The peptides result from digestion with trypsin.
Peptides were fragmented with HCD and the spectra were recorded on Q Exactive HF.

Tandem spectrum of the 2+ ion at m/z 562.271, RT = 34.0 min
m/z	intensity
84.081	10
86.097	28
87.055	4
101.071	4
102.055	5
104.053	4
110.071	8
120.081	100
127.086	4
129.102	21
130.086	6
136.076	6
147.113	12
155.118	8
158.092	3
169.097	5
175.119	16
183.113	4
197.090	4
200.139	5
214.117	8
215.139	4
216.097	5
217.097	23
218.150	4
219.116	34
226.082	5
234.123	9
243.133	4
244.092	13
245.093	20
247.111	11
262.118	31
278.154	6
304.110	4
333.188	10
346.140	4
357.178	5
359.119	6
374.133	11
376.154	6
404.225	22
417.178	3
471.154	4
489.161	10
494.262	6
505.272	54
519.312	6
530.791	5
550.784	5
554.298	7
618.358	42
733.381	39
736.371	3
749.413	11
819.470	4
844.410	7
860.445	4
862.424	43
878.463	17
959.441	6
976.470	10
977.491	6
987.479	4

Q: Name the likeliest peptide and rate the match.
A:
  FNEDLTASAR (secure, 99%)

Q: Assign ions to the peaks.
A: 120.081 [imm(F)], 505.272 [y5], 862.424 [y8], 618.358 [y6], 733.381 [y7], 262.118 [b2], 86.097 [imm(L/I)], 404.225 [y4], 245.093 [b2-NH3], 175.119 [y1], 244.092 [NE internal], 374.133 [b3-NH3], 489.161 [b4-NH3], 976.470 [y9], 333.188 [y3], 234.123 [a2], 844.410 [y8-H2O], 359.119 [NED internal], 959.441 [y9-NH3], 216.097 [NE-CO internal], 102.055 [imm(E)], 226.082 [NE-H2O internal], 87.055 [imm(N)], 215.139 [LT internal], 158.092 [y1-NH3]

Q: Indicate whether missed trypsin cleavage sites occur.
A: Count: 0.

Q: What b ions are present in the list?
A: b2.

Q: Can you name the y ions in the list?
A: y1, y3, y4, y5, y6, y7, y8 and y9.

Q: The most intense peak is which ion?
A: The peak at m/z 120.081 belongs to imm(F), i.e. the immonium ion of phenylalanine.